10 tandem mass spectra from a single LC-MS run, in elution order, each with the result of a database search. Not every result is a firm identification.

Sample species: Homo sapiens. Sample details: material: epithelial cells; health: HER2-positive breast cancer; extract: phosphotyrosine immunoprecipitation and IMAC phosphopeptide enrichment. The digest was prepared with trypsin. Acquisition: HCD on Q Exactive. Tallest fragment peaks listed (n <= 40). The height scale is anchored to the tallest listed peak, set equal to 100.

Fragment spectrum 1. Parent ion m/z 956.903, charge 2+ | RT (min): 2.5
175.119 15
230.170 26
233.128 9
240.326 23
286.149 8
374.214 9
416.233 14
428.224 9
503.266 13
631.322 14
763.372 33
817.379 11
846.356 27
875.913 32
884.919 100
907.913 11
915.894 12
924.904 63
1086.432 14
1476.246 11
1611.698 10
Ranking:
1) [TMT6plex]-GESAGY[Phospho]M[Oxidation]EPYEAQR 85%
2) other 15%
Modifications: a TMT 6/10/11-plex tag on the N-terminus, phosphorylation on Y6 and oxidation on M7 | Share of listed intensity explained: 47% | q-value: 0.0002
Assigned peaks:
175.119 y1
230.170 intact tag
286.149 y2-17
374.214 y3
416.233 b2
503.266 b3
631.322 b5
763.372 y6
907.913 parent-98^2
924.904 parent-64^2
1086.432 b8-64

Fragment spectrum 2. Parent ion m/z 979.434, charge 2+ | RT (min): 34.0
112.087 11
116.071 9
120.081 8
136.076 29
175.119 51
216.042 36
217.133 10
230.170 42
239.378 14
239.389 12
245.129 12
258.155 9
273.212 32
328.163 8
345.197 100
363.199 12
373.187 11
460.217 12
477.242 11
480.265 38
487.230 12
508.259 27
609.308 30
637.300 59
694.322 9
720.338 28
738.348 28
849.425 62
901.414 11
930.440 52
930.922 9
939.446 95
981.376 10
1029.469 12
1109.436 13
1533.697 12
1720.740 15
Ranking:
1) [TMT6plex]-DYETY[Phospho]QPFQNSTR 99%
Modifications: a TMT 6/10/11-plex tag on the N-terminus and phosphorylation on Y5 | Share of listed intensity explained: 75% | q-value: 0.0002
Assigned peaks:
112.087 immonium R-17
120.081 immonium F
136.076 immonium Y
175.119 y1
216.042 immonium Y(ph)
217.133 int. PF-28
230.170 intact tag
245.129 int. PF
258.155 y2-18
345.197 b1
363.199 y3
373.187 int. QPF
460.217 y4-17
477.242 y4
480.265 a2
487.230 int. PFQN
508.259 b2
609.308 a3
637.300 b3
720.338 b4-18
738.348 b4
849.425 y7
930.440 parent-98^2
981.376 b5
1109.436 b6

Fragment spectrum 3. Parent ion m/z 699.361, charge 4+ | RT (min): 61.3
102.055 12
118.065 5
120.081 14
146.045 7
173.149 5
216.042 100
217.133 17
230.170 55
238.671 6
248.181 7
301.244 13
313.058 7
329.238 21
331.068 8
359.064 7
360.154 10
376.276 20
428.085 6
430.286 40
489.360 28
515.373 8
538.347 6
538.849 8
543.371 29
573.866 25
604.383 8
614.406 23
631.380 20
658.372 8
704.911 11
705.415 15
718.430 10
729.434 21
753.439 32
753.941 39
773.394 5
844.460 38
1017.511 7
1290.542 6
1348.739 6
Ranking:
1) [TMT6plex]-VTIADDY[Phospho]SDPFDAK[TMT6plex]NDLK[TMT6plex] 75%
2) [TMT6plex]-VTIADDYS[Phospho]DPFDAK[TMT6plex]NDLK[TMT6plex] 25%
Assigned peaks, assuming the first:
120.081 immonium F
216.042 immonium Y(ph)
230.170 intact tag
301.244 a1
313.058 int. Y[Phospho]S-18
329.238 b1
331.068 int. Y[Phospho]S
359.064 int. DY[Phospho]
360.154 int. DPF
376.276 y1
430.286 b2
489.360 y2
515.373 a3
538.347 y5^2
543.371 b3
573.866 y6^2
604.383 y3
614.406 b4
631.380 y7^2
658.372 int. DAK[TMT6plex]N
704.911 y8^2
705.415 y8^2 M+1
718.430 y4
729.434 b5
753.439 y9^2
753.941 y9^2 M+1
844.460 b6

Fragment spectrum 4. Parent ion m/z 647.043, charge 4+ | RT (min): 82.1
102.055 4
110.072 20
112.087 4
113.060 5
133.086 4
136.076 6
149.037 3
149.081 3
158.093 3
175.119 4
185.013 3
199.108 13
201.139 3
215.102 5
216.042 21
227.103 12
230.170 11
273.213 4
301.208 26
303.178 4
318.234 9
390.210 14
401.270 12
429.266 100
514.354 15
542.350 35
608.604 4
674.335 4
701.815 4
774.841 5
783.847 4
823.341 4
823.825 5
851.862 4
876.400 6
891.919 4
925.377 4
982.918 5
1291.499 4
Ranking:
1) [TMT6plex]-AQIPEGDY[Phospho]LSY[Phospho]REFHSAGR 80%
2) [TMT6plex]-AQIPEGDY[Phospho]LS[Phospho]YREFHSAGR 15%
Assigned peaks, assuming the first:
102.055 immonium E
110.072 immonium H
112.087 immonium R-17
136.076 immonium Y
158.093 y1-17
175.119 y1
199.108 int. PE-28
216.042 immonium Y(ph)
227.103 int. PE
230.170 intact tag
273.213 a1
301.208 b1
303.178 y3
390.210 y4
401.270 a2
429.266 b2
514.354 a3
542.350 b3
674.335 y6
701.815 y11^2

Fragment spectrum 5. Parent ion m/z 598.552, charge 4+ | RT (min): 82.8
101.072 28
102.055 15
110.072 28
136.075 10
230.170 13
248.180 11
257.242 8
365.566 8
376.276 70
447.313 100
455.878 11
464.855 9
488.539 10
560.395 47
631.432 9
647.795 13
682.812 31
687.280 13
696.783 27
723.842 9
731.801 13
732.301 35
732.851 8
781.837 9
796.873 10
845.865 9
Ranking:
1) [TMT6plex]-Y[Phospho]RSDIHT[Phospho]EAVQAALAK[TMT6plex] 40%
2) [TMT6plex]-Y[Phospho]RS[Phospho]DIHTEAVQAALAK[TMT6plex] 35%
3) [TMT6plex]-YRS[Phospho]DIHT[Phospho]EAVQAALAK[TMT6plex] 15%
Assigned peaks, assuming the first:
101.072 immonium Q
102.055 immonium E
110.072 immonium H
136.075 immonium Y
230.170 intact tag
376.276 y1
447.313 y2
560.395 y3
631.432 y4
682.812 b9-98^2
687.280 b8-18^2
731.801 b9^2

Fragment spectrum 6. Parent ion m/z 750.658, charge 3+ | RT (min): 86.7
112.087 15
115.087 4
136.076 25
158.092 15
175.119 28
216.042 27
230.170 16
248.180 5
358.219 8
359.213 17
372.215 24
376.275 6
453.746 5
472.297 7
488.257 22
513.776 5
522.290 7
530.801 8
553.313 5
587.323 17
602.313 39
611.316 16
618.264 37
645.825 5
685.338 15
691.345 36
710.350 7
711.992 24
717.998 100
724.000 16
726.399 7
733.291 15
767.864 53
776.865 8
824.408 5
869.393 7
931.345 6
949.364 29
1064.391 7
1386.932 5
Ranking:
1) [TMT6plex]-ELDRYS[Phospho]LDSEDLY[Phospho]SR 99%
Modifications: a TMT 6/10/11-plex tag on the N-terminus, phosphorylation on S6 and phosphorylation on Y13 | Share of listed intensity explained: 74% | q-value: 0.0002
Assigned peaks:
112.087 immonium R-17
136.076 immonium Y
158.092 y1-17
175.119 y1
216.042 immonium Y(ph)
230.170 intact tag
359.213 b1
372.215 b4^2
453.746 b5^2
472.297 b2
488.257 b6-98^2
587.323 b3
602.313 b8-98^2
618.264 y4
645.825 b9-98^2
710.350 b10-98^2
717.998 parent-98^3
726.399 b4-17
733.291 y5
767.864 b11-98^2
824.408 b12-98^2
949.364 y7
1064.391 y8

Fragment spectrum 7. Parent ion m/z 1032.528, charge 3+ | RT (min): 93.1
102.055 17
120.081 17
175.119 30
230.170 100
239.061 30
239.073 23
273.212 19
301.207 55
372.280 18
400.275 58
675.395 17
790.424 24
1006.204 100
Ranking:
1) [TMT6plex]-AVFQDQFSEY[Phospho]K[TMT6plex]ELSAEVQAVLR 40%
2) [TMT6plex]-AVFQDQFSEYK[TMT6plex]ELS[Phospho]AEVQAVLR 10%
3) [TMT6plex]-AVFQDQFS[Phospho]EYK[TMT6plex]ELSAEVQAVLR 10%
4) other 40%
Assigned peaks, assuming the first:
102.055 immonium E
120.081 immonium F
175.119 y1
230.170 intact tag
273.212 a1
301.207 b1
372.280 a2
400.275 b2
790.424 b5

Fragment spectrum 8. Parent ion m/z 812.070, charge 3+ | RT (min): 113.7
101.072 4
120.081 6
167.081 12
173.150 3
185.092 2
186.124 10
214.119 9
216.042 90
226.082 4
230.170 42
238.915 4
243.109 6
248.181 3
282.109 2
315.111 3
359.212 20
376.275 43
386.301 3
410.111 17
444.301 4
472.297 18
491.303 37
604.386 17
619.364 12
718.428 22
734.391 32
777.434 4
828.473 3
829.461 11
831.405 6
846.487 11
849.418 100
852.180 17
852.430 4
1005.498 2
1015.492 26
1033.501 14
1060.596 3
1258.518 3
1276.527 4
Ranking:
1) [TMT6plex]-ELFDDPSY[Phospho]VNVQNLDK[TMT6plex] 98%
Modifications: a TMT 6/10/11-plex tag on the N-terminus, phosphorylation on Y8 and a TMT 6/10/11-plex tag on K16 | Share of listed intensity explained: 89% | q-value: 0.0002
Assigned peaks:
101.072 immonium Q
120.081 immonium F
167.081 int. PS-18
185.092 int. PS
186.124 int. VN-28
214.119 int. VN
216.042 immonium Y(ph)
230.170 intact tag
243.109 int. QN
359.212 b1
376.275 y1
444.301 a2
472.297 b2
491.303 y2
604.386 y3
619.364 b3
718.428 y4
734.391 b4
828.473 y5-18
829.461 y5-17
831.405 b5-18
846.487 y5
849.418 b5
1015.492 b7-18
1033.501 b7
1258.518 b8-18
1276.527 b8

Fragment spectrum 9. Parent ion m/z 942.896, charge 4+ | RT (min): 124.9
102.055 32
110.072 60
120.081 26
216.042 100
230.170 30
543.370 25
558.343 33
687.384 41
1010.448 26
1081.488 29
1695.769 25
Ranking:
1) [TMT6plex]-LSGAEPDDEEY[Phospho]QEFEEMLEHAESAQDFASR 60%
2) other 40%
Assigned peaks:
102.055 immonium E
110.072 immonium H
120.081 immonium F
216.042 immonium Y(ph)
230.170 intact tag
558.343 b4
687.384 b5
1010.448 y9
1081.488 y10

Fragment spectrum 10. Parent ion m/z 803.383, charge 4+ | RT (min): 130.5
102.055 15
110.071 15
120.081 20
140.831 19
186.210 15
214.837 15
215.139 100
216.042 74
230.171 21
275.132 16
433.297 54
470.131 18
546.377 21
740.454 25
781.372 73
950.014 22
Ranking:
1) [TMT6plex]-MSFGEIEEDAY[Phospho]QEDLGFSLGHLGK[TMT6plex] 50%
2) [TMT6plex]-MSFGEIEEDAYQEDLGFS[Phospho]LGHLGK[TMT6plex] 5%
3) other 45%
Assigned peaks, assuming the first:
102.055 immonium E
110.071 immonium H
120.081 immonium F
216.042 immonium Y(ph)
230.171 intact tag
433.297 y2
546.377 y3
740.454 y5
781.372 b5